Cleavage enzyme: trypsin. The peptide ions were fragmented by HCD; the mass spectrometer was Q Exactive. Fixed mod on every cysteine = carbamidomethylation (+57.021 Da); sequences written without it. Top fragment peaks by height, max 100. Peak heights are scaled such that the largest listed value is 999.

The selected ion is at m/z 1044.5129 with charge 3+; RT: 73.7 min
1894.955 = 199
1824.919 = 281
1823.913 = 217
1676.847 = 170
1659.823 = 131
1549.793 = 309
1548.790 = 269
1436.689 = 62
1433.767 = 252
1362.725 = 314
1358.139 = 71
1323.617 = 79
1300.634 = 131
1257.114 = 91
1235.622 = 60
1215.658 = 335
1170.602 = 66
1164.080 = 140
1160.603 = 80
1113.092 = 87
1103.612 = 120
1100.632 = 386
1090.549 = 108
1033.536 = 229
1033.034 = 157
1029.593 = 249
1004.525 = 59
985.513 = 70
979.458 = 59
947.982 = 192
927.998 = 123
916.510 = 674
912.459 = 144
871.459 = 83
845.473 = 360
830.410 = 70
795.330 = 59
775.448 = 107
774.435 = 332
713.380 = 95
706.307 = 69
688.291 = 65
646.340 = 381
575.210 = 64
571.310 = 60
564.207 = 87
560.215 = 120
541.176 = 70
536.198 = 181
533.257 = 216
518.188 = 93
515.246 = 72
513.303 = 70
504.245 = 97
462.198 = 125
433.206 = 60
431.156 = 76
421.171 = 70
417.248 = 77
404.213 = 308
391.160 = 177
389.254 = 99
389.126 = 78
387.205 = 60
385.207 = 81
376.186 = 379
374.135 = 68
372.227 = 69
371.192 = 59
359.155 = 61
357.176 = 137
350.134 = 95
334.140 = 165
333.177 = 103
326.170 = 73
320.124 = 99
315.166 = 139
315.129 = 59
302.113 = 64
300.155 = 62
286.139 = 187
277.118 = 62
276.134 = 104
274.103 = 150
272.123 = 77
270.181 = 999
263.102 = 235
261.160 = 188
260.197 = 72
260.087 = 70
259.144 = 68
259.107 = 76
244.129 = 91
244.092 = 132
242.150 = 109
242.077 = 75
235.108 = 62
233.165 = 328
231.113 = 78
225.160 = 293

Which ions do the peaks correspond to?
333.177: y3 +EGK, 404.213: y4 +A, 533.257: y5 +E, 646.340: y6 +L, 774.435: y7 +K, 845.473: y8 +A, 916.510: y9 +A, 1029.593: y10 +I, 1100.632: y11 +A, 1215.658: y12 +D, 1362.725: y13 +F, 1433.767: y14 +A, 1548.790: y15 +D, 1676.847: y16 +Q, 1823.913: y17 +F, 912.459: y17++, 1894.955: y18 +A, 947.982: y18++, 1004.525: y19++ +L, 1033.034: y20++ +G, 1090.549: y21++ +D, 1164.080: y22++ +F, 1257.114: y24++ +GE, 1300.634: y25++ +S, 1358.139: y26++ +D, 270.181: b3 +GVL, 417.248: b4 +F, 315.166: y3-H2O, 515.246: y5-H2O, 1659.823: y16-NH3, 830.410: y16-NH3++, 389.254: a4, 233.165: int. LF-CO, 235.108: int. FD-CO, 242.077: int. DSG-H2O, 242.150: int. GLA, 244.092: int. QD, 259.107: int. EF-H2O, 260.087: int. DSG, 261.160: int. LF, 263.102: int. FD, 274.103: int. SGE, 276.134: int. FQ, 277.118: int. EF, 286.139: int. DGL, 300.155: int. DAI, 315.129: int. QDA, 320.124: int. FDG, 334.140: int. GEF, 350.134: int. FDS, 357.176: int. DGLA, 371.192: int. DAIA, 376.186: int. LFD, 391.160: int. FQD, 421.171: int. SGEF, 433.206: int. FDGL, 462.198: int. AFQD, 1033.536: y20++ isotope, 1549.793: y15 isotope, 1824.919: y17 isotope

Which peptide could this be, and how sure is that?
GVLFDSGEFDGLAFQDAFDAIAAKLEAEGK (confident)